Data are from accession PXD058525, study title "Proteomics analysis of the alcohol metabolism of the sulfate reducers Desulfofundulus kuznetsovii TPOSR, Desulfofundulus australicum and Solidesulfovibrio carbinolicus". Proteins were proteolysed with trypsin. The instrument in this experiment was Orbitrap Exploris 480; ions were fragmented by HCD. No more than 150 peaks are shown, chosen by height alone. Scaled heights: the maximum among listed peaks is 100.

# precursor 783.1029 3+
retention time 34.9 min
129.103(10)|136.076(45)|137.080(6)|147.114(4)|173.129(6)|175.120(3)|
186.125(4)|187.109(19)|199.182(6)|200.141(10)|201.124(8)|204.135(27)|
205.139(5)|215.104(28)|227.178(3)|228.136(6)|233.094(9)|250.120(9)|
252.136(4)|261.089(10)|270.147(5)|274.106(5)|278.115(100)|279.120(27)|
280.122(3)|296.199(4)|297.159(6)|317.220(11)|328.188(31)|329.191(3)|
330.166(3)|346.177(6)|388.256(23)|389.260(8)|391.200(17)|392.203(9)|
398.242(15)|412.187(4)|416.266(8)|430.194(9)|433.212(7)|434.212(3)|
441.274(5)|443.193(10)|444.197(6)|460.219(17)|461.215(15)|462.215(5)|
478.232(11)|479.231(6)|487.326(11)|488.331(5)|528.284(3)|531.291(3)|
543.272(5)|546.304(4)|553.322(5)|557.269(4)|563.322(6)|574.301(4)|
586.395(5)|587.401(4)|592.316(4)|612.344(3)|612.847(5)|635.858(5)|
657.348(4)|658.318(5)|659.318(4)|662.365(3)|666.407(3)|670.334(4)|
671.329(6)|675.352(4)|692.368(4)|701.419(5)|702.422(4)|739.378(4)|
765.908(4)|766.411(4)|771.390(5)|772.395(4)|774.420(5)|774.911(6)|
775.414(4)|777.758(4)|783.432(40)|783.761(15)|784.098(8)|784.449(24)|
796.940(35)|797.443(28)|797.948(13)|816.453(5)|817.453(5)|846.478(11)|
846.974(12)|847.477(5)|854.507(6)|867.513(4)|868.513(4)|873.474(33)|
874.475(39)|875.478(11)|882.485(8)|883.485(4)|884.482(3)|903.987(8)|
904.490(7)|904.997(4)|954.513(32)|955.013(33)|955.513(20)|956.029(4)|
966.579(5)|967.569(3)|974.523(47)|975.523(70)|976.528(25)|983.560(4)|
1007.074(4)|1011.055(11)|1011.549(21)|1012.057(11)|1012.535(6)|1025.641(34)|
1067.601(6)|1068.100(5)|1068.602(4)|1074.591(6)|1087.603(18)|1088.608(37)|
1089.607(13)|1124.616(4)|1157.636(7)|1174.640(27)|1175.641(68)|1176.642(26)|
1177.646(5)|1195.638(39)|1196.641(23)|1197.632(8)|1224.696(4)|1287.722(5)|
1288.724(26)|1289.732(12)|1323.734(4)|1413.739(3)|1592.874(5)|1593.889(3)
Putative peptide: LSATARPVAVQELESELHQLR, 0.90
Modified residues: none; Molecular formula: C101H171N31O33; Calculated monoisotopic mass: 2346.2656 Da; Mass error: +9.1 ppm; Backbone bonds with an ion: 10 of 20
Peaks accounted for: 173.129 [a2] | 175.120 [y1] | 201.124 [b2] | 416.266 [y3] | 553.322 [y4] | 612.344 [b12++] | 666.407 [y5] | 867.513 [b9] | 868.513 [b9 iso1] | 874.475 [y15++] | 882.485 [y7] | 883.485 [y7 iso1] | 884.482 [y7 iso2] | 966.579 [b10] | 1124.616 [y9]
Another precursor seems to contribute: YNLSLTGDDVVALGK (2+, m/z 782.92): 147.114 [y1] | 204.135 [y2] | 278.115 [b2] | 317.220 [y3] | 388.256 [y4] | 391.200 [b3] | 478.232 [b4] | 487.326 [y5] | 586.395 [y6] | 692.368 [b6] | 701.419 [y7] | 816.453 [y8] | 873.474 [y9] | 974.523 [y10] | 1087.603 [y11] | 1174.640 [y12] | 1287.722 [y13]